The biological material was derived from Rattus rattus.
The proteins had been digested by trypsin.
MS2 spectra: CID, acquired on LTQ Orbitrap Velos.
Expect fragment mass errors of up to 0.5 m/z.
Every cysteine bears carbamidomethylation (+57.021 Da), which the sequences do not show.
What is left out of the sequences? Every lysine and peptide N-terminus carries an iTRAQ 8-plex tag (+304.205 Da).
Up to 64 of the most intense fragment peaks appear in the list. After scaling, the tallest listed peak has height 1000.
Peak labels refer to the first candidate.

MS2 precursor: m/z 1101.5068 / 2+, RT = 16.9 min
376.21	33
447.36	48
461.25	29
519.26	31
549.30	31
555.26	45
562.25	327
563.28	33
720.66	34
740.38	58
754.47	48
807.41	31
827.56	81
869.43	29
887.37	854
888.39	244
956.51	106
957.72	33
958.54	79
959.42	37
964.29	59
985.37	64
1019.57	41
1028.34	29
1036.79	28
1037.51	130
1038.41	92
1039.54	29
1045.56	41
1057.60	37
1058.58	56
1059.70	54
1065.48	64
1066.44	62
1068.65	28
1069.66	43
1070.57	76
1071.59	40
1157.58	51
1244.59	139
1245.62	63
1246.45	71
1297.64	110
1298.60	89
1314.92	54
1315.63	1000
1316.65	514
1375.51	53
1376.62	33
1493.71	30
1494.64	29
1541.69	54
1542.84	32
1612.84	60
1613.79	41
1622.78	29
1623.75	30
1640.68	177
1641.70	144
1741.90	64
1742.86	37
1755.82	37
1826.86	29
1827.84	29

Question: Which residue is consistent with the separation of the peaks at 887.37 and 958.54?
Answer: A difference of 71.17 is observed; it matches alanine (A), residue mass 71.04.

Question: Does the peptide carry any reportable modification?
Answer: No, nothing to report.

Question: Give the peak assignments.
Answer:
| m/z | ion |
|---|---|
| 461.25 | y5+ |
| 887.37 | y9+ |
| 958.54 | y10+ |
| 1045.56 | y11+ |
| 1246.45 | y13+ |
| 1375.51 | y14+ |
| 1640.68 | y17+ |
| 1755.82 | y18+ |
| 1826.86 | y19+ |
| 376.21 | b1+ |
| 447.36 | b2+ |
| 562.25 | b3+ |
| 827.56 | b6+ |
| 956.51 | b7+ |
| 1070.57 | b8+ |
| 1157.58 | b9+ |
| 1244.59 | b10+ |
| 1315.63 | b11+ |
| 1541.69 | b13+ |
| 1612.84 | b14+ |
| 1741.90 | b15+ |
| 869.43 | y9-H2O+ |
| 1028.34 | y11-NH3+ |
| 1622.78 | y17-H2O+ |
| 1297.64 | b11-H2O+ |
| 563.28 | b3+ iso1 |
| 888.39 | y9+ iso1 |
| 959.42 | y10+ iso1 |
| 1071.59 | b8+ iso1 |
| 1245.62 | b10+ iso1 |
| 1316.65 | b11+ iso1 |
| 1376.62 | y14+ iso1 |
| 1542.84 | b13+ iso1 |
| 1613.79 | b14+ iso1 |
| 1641.70 | y17+ iso1 |
| 1742.86 | b15+ iso1 |
| 1827.84 | y19+ iso1 |

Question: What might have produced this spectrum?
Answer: AADPPAENSSAPEAEQGGAE - 99%